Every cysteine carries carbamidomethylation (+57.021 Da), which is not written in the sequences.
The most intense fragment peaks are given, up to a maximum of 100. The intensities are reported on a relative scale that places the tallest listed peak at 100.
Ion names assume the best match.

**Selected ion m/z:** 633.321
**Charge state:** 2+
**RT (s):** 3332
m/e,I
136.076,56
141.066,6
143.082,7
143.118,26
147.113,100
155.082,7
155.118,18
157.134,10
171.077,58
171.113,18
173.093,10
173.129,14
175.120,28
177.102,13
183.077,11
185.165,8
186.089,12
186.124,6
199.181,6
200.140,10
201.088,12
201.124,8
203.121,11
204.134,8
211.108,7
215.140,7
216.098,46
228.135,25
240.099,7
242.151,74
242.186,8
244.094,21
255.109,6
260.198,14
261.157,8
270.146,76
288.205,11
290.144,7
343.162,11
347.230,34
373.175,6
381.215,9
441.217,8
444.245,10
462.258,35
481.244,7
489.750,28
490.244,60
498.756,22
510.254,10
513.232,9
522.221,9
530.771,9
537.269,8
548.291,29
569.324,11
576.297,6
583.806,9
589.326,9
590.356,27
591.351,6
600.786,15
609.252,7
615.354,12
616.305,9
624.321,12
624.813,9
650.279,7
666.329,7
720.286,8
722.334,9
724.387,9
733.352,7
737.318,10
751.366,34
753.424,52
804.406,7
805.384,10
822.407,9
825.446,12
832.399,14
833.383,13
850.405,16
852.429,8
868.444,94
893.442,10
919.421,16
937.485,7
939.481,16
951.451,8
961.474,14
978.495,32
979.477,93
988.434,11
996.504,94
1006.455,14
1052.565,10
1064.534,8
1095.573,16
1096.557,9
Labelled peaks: y1 147.113; y7 868.444; y8 996.504; y8-NH3 979.477; b3 270.146; a3 242.151; y8-NH3²⁺ 490.244; b2 171.077; Imm-Y 136.076; y6 753.424; internal-QD-CO 216.098; y4 462.258; y3 347.230; y8-H2O 978.495; y9²⁺ 548.291; y8-H2O²⁺ 489.750; y5 590.356; internal-AV-CO 143.118; internal-VQ 228.135; y8²⁺ 498.756; internal-QD 244.094; internal-AV 171.113; b8 919.421; y9 1095.573; internal-SL-CO 173.129; y2 260.198; b9 1006.455; precursor-H2O²⁺ 624.321; internal-VQD 343.162; b9-H2O 988.434; internal-VQ-CO 200.140; y4-H2O 444.245; internal-DYKD 522.221; y10²⁺ 583.806; precursor-NH3²⁺ 624.813; b5 513.232; internal-SL 201.124; y2-H2O 242.186; a2 143.082
Sequence: [Acetyl]-GAVQDYKDSLK
Conf.: almost certain
Close rivals: n/a
Molecular formula: C55H88N14O20
Calculated monoisotopic mass: 1264.6299 Da
Intensity explained: 68%
Backbone bonds with an ion: 10 of 10
Protein: Proteasome activator complex subunit 3 (A0A8R2LYM4)
Protein positions: 2-12
Neutral mass: 1264.627 Da
Residues the ladder does not order: none

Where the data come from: In terms of species, the sample is from Bombyx mori. Experimental condition: material: whole animal; time: pupa, day 3 post-pupation; stage: pupa. The peptides come from proteins digested with trypsin. Instrument used: Orbitrap Exploris 480. Fragmentation used: HCD.